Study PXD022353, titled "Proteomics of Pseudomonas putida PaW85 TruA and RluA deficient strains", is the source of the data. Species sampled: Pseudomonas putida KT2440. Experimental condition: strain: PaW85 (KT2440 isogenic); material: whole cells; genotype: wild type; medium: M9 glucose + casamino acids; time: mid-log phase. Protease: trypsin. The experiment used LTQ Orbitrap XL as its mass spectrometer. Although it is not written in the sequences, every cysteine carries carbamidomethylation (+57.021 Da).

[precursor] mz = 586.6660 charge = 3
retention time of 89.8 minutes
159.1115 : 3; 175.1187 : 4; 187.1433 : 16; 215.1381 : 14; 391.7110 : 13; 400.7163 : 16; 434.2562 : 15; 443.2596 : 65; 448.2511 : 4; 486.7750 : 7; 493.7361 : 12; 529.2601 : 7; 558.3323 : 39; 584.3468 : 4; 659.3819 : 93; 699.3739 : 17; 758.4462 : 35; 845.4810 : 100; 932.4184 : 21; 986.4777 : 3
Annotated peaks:
y8+ 845.4810
y6+ 659.3819
y5+ 558.3323
y7+ 758.4462
b6+ 699.3739
internal-TI-CO 187.1433
b7++ 400.7163
internal-TI 215.1381
b7-H2O++ 391.7110
b8-H2O++ 448.2511
y1+ 175.1187
b5+ 584.3468
Peptide: IREGKDTISVTGNVLR
ID confidence: confident, 99%
Formula: C74H132N24O25 | Mass error: -1.9 ppm | Matched intensity: 72% | Cleavages seen: 8 of 15 | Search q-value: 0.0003 | Organism: Pseudomonas putida | Stretches of unproven order: I1-K5, G12-L15